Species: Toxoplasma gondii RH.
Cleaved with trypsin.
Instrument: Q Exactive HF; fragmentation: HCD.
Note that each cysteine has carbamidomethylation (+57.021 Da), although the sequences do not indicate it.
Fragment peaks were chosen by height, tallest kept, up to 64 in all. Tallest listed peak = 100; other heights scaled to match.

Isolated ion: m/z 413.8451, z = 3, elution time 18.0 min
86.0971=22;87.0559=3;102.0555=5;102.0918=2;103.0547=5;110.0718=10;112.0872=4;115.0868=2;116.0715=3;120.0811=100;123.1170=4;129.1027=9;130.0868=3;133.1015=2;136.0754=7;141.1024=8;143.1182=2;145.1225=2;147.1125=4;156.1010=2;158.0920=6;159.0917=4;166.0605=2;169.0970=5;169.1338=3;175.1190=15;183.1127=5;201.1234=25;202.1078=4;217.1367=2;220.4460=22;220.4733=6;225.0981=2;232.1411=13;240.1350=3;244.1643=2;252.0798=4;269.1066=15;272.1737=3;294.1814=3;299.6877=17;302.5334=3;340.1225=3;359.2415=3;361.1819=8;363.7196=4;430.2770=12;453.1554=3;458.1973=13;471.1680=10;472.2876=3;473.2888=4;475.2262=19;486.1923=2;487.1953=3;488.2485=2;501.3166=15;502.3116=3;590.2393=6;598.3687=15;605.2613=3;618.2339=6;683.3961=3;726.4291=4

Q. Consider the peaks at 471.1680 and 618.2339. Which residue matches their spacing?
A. Gap of 147.0659 observed, consistent with residue mass 147.0684 for phenylalanine (F).

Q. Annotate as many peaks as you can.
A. immonium N (87.0559); immonium E (102.0555); immonium H (110.0718); immonium R-NH3 (112.0872); immonium F (120.0811); y1-NH3 (158.0920); y1 (175.1190); int HS (225.0981); y2 (232.1411); b2 (269.1066); int HSD (340.1225); y3 (361.1819); b4-H2O (453.1554); y4-NH3 (458.1973); b4 (471.1680); y4 (475.2262); int HSDF (487.1953); a5 (590.2393); b5 (618.2339)

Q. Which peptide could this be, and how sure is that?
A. MHSDFFNEGR
Match probability: 0.99

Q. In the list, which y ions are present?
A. y1, y2, y3 and y4.